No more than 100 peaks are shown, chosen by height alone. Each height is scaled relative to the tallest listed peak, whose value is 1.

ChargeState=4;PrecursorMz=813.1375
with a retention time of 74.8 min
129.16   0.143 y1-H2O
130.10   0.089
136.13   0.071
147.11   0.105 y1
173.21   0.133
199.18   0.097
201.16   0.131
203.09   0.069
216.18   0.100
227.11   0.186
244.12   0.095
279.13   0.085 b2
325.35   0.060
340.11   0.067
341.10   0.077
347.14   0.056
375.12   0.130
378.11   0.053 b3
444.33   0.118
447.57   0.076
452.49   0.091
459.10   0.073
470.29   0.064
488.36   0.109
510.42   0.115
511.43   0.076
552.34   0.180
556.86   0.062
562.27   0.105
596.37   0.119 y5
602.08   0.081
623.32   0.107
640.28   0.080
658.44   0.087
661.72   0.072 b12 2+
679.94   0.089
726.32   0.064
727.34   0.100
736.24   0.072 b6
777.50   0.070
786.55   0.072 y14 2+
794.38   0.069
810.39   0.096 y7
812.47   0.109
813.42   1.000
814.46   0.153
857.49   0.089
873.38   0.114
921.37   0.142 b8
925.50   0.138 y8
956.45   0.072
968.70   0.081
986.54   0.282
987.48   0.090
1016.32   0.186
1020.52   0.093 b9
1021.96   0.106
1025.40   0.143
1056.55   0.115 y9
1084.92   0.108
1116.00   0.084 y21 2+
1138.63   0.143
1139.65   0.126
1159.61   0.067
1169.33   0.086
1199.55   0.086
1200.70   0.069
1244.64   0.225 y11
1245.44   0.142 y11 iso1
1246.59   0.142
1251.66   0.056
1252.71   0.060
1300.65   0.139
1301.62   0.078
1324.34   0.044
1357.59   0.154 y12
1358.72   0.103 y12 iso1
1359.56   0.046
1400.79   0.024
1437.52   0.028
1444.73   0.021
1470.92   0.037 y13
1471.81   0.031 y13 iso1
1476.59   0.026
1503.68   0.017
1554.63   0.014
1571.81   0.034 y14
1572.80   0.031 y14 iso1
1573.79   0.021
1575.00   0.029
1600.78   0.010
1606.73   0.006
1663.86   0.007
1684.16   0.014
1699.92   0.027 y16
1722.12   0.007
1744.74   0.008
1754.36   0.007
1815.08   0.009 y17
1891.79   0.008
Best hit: MM[+15.9949]VDKDGQVTVTNDGATILGMMDVDHQIAK
Assignment confidence: 85%
Runners-up: M[+15.9949]MVDKDGQVTVTNDGATILGMMDVDHQIAK (confidence 10%)
Too few site-determining ions to place the modification firmly.
Elemental formula: C134H225N37O48S4
Precursor error: +0.7 ppm
Explained intensity: 24%
Bond coverage: 17 of 29
Taxon: Xenopus laevis
Observed mass: 3248.521 Da
Order not fixed by the main ion series: M1-M2, D4-D6, G7-Q8, T10-T12, G15-A16, G20-M21, V24-D25, H26-A29

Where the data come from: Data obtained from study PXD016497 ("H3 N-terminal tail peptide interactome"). Derived from Xenopus laevis. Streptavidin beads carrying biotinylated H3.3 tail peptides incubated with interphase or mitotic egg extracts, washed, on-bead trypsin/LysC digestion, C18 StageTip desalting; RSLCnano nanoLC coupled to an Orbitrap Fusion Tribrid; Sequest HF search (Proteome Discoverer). Sample conditions: material: egg extract; extract: biotinylated H3.3 N-terminal tail peptide pull-down, streptavidin beads. Cleaved with trypsin. Fragmentation used: HCD. Fragment masses are of low resolution, good to about 0.5 m/z.